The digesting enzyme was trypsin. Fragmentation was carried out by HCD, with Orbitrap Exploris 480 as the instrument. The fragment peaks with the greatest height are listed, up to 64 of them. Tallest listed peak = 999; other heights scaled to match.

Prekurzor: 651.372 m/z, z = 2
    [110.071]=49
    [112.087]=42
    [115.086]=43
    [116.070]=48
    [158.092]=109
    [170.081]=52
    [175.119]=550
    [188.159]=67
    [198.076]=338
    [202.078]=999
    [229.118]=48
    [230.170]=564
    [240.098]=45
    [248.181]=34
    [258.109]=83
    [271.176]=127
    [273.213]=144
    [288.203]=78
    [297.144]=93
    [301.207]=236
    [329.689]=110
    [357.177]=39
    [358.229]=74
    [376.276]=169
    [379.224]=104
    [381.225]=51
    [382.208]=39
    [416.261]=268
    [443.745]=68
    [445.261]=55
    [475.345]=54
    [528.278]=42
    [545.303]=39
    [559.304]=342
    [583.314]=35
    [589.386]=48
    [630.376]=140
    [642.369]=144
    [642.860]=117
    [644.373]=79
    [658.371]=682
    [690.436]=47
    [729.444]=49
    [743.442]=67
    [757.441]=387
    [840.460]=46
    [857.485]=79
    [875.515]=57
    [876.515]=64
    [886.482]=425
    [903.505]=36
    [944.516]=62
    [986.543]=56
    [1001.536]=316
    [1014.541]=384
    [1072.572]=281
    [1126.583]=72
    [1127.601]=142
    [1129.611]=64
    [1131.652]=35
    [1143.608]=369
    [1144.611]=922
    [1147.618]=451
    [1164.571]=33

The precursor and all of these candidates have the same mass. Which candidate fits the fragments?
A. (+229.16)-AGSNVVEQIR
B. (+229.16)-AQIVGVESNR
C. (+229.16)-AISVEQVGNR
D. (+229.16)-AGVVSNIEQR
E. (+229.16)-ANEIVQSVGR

Answer: A

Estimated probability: 99%
Marked peaks: 658.371 (b_5), 230.170 (intact tag), 175.119 (y_1), 886.482 (b_7), 757.441 (b_6), 1014.541 (b_8), 559.304 (b_4), 1001.536 (y_9), 416.261 (y_3), 301.207 (b_1), 642.369 (precursor-H2O++), 273.213 (a_1), 630.376 (a_5), 271.176 (y_2-NH3), 642.860 (precursor-NH3++), 158.092 (y_1-NH3), 258.109 (int. EQ), 644.373 (y_5), 857.485 (y_7), 288.203 (y_2), 358.229 (b_2), 743.442 (y_6), 944.516 (y_8), 986.543 (a_8), 445.261 (b_3), 729.444 (a_6), 229.118 (int. VE), 840.460 (y_7-NH3), 240.098 (int. EQ-H2O), 528.278 (y_4-NH3), 112.087 (imm(R-NH3)), 545.303 (y_4), 357.177 (int. VEQ)